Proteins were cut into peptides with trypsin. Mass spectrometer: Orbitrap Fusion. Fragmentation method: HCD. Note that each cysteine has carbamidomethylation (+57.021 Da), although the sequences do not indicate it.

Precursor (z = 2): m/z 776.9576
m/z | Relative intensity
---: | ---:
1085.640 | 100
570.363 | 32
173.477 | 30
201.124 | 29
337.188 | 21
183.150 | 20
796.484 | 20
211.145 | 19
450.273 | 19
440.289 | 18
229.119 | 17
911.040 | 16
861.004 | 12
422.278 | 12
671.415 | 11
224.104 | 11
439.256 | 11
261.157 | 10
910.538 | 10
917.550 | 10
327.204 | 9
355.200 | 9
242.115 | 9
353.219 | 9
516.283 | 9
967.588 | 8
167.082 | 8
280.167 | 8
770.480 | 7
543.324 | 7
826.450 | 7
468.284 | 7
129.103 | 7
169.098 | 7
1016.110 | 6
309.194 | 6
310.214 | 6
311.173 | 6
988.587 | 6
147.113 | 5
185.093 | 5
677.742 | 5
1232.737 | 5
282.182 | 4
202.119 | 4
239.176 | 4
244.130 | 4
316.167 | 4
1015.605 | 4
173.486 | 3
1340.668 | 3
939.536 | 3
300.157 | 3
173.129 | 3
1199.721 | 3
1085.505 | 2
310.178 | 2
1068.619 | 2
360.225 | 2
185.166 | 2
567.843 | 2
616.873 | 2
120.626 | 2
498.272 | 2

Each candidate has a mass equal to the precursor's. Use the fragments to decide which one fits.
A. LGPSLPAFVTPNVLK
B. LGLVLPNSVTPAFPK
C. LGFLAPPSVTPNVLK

(A)
Matched b and y ions stand at 10 for A, 1 for B and 4 for C.

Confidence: 0.99
Explained peaks:
* 1085.64 = y10
* 570.36 = y5
* 337.19 = b4-18
* 450.27 = b5-18
* 440.29 = a5
* 671.42 = y6
* 224.10 = GPS-18 internal
* 917.55 = y8
* 327.20 = a4
* 355.20 = b4
* 242.12 = GPS internal
* 516.28 = PAFVT internal
* 770.48 = y7
* 543.32 = y10^2+
* 468.28 = b5
* 129.10 = y1-18
* 311.17 = PNV internal
* 988.59 = y9
* 147.11 = y1
* 282.18 = LPA internal
* 316.17 = PAF internal
* 1068.62 = y10-17